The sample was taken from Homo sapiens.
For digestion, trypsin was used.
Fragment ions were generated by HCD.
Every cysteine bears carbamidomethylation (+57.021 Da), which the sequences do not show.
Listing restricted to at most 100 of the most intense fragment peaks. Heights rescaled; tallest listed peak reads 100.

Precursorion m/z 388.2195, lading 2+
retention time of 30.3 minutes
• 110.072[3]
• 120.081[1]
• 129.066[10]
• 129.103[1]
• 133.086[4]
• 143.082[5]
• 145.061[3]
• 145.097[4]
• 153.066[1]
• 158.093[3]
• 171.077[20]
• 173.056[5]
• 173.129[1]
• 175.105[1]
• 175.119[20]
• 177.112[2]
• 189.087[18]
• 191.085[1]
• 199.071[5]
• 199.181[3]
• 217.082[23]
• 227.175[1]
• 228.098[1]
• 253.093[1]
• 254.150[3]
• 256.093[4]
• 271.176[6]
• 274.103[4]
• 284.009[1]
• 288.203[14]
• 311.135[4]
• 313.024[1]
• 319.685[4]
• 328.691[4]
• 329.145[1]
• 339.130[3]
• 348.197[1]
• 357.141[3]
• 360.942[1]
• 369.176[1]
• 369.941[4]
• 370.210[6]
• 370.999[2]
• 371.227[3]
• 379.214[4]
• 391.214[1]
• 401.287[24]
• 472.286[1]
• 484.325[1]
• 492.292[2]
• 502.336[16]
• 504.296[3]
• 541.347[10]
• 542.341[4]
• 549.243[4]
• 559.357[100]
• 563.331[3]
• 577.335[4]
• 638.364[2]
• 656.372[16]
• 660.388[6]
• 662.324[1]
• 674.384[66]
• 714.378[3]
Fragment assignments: 559.357 is y5, 674.384 is y6, 401.287 is y3, 217.082 is b2, 175.119 is y1, 189.087 is a2, 656.372 is y6-H2O, 502.336 is y4, 288.203 is y2, 541.347 is y5-H2O, 271.176 is y2-NH3, 173.056 is int N[Deamidated]G, 199.071 is b2-H2O, 328.691 is y6-H2O²⁺, 256.093 is b3-H2O, 379.214 is precursor-H2O²⁺, 274.103 is b3, 357.141 is b4-H2O, 145.061 is int N[Deamidated]G-CO, 199.181 is int LL-CO, 158.093 is y1-NH3, 227.175 is int LL, 484.325 is y4-H2O
Best candidate: TN[Deamidated]GTLLR (0.99)
Molecular formula: C32H58N10O12
Calculated monoisotopic mass: 774.4236 Da
Mass error: +1.1 ppm
Cleavages seen: 6 of 6
Protein: Protein Largen (PRR16, Q569H4)
Residues: 149-155
Taxon: Homo sapiens
Precursor neutral mass: 774.424 Da
Residues whose order the peaks leave open: none